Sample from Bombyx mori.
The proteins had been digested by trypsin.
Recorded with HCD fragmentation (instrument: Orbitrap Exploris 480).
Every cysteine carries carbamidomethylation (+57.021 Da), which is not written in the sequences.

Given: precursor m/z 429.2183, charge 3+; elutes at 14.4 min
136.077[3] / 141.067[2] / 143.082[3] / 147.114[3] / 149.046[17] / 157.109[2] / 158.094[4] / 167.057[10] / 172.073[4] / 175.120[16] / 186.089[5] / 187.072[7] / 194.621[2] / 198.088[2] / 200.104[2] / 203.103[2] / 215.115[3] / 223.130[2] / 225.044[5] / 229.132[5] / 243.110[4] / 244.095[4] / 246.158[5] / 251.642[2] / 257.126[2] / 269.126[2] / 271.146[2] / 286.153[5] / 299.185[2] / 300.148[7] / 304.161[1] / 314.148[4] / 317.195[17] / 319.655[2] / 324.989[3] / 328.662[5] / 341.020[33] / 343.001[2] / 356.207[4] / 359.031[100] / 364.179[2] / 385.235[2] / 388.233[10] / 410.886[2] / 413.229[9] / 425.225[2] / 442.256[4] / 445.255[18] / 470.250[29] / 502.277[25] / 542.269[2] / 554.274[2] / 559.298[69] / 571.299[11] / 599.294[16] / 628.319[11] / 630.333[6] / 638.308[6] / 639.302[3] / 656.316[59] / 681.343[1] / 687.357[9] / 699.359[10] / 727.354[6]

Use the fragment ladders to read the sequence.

The precursor at m/z 429.2183 with charge 3+ has a neutral mass of 1284.633 Da.

Here is the y series, read from the C-terminus and starting from water plus a proton (19.018):
y1 175.120: +156.102 = R
y2 246.158: +71.038 = A
y3 317.195: +71.037 = A
y4 388.233: +71.038 = A
y5 445.255: +57.022 = G
y6 502.277: +57.022 = G
y7 559.298: +57.021 = G
y8 630.333: +71.035 = A
y9 687.357: +57.024 = G
From: last y ion; to: whole peptide (MH+); difference: 598.28 = an unread stretch

b series read N-terminus first; origin at a proton (1.007):
b? 299.185: +298.178 = an unread stretch
b? 356.207: +57.022 = G
b? 413.229: +57.022 = G
b? 470.250: +57.021 = G
b? 599.294: +129.044 = E
b? 656.316: +57.022 = G
b? 727.354: +71.038 = A

These singly charged ions give only part of the sequence: <298.178>GGGEGAGGGAAAR.

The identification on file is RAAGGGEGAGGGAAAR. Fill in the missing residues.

RAA weighs 298.175, for the gap of 298.178.
Total: 1284.628 Da calculated, 1284.633 Da from the precursor.

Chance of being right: 99%
Identified fragments: int. AA at 143.082, y1-H2O at 157.109, y1-NH3 at 158.094, int. GGG at 172.073, y1 at 175.120, int. AGG at 186.089, int. GE at 187.072, y4(2+) at 194.621, int. AAG at 200.104, y5(2+) at 223.130, y2-NH3 at 229.132, int. AGGG at 243.110, int. GGE at 244.095, y2 at 246.158, y6(2+) at 251.642, int. AAGG at 257.126, b3 at 299.185, b7(2+) at 300.148, y3 at 317.195, b8-H2O(2+) at 319.655, b8(2+) at 328.662, b4 at 356.207, b9(2+) at 364.179, a5 at 385.235, y4 at 388.233, b5 at 413.229, a6 at 442.256, y5 at 445.255, b6 at 470.250, y6 at 502.277, y7-NH3 at 542.269, y7 at 559.298, a7 at 571.299, b7 at 599.294, a8 at 628.319, y8 at 630.333, b8-H2O at 638.308, b8 at 656.316, y9 at 687.357, a9 at 699.359, b9 at 727.354